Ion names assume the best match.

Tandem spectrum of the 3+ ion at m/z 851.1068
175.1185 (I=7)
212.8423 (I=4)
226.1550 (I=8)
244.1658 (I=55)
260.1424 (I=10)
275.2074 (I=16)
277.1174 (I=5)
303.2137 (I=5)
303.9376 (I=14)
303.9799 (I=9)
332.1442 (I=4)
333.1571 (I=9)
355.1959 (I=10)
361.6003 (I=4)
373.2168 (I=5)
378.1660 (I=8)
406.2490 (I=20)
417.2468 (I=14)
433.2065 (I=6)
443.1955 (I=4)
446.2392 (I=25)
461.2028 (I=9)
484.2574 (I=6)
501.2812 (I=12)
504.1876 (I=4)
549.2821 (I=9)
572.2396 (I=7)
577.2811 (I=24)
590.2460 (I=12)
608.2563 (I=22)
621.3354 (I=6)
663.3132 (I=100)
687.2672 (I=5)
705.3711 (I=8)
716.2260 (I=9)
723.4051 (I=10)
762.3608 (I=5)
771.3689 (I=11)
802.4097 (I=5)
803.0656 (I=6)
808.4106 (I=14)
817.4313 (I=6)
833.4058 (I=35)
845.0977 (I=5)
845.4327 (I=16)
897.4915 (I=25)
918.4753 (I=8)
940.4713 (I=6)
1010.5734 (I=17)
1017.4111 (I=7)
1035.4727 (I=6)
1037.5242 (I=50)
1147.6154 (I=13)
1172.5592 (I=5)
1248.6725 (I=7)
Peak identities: y2+ 303.2137, y7+ 897.4915, y8+ 1010.5734, y9+ 1147.6154, y10+ 1248.6725, b7+ 817.4313, b8+ 918.4753, b13++ 771.3689, y13-H2O++ 808.4106, b13-H2O++ 762.3608, precursor-H2O+++ 845.0977, precursor-NH3+++ 845.4327
Proposed peptides:
1) TREVMVTTQEQTHISHEQIRK (prob. 0.90)
PTMs: none | Formula: C106H179N35O36S | Monoisotopic mass: 2550.2973 Da | Mass error: +0.5 ppm | Bond coverage: 7 of 20 | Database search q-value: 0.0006 | From protein: Titin (Ttn, A2ASS6) | Position in protein: 494-514 | Observed mass: 2550.299 Da

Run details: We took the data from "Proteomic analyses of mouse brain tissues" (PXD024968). Species sampled: Mus musculus. The protease used was trypsin. Note that the data were acquired on Q Exactive HF with HCD fragmentation.